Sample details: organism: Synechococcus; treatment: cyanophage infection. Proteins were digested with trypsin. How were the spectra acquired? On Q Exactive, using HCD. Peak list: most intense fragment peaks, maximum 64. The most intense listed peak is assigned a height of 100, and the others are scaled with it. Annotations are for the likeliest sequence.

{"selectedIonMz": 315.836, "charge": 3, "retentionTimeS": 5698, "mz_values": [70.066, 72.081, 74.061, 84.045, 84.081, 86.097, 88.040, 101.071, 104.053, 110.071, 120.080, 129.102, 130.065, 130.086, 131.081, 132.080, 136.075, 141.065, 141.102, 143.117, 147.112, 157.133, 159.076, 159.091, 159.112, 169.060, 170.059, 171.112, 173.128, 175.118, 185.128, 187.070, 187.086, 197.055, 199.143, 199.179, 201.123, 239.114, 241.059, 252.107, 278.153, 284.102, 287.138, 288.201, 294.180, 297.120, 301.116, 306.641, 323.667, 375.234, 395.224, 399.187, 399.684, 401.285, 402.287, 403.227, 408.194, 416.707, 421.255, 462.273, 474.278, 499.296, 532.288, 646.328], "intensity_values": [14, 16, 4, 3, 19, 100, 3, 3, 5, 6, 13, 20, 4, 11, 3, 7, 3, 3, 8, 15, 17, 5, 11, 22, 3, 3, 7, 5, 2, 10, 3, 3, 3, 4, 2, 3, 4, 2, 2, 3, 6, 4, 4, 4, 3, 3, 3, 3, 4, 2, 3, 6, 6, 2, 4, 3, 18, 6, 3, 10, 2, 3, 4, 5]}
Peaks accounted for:
y1	147.112
y1++	74.061
y2	294.180
y3	395.224
y4	532.288
y5	646.328
y5++	323.667
y6++	416.707
y1-H2O	129.102
y1-NH3	130.086
y6-NH3++	408.194
int(HT)	239.114
int(NH)	252.107
immonium K-NH3	84.081
immonium L/I	86.097
immonium H	110.071
immonium F	120.080
immonium W	159.091
Rank 1: LWNHTFK (confident)
PTMs: none | Chemical formula: C46H64N12O10 | Calculated monoisotopic mass: 944.4868 Da | Cleavages seen: 6 of 6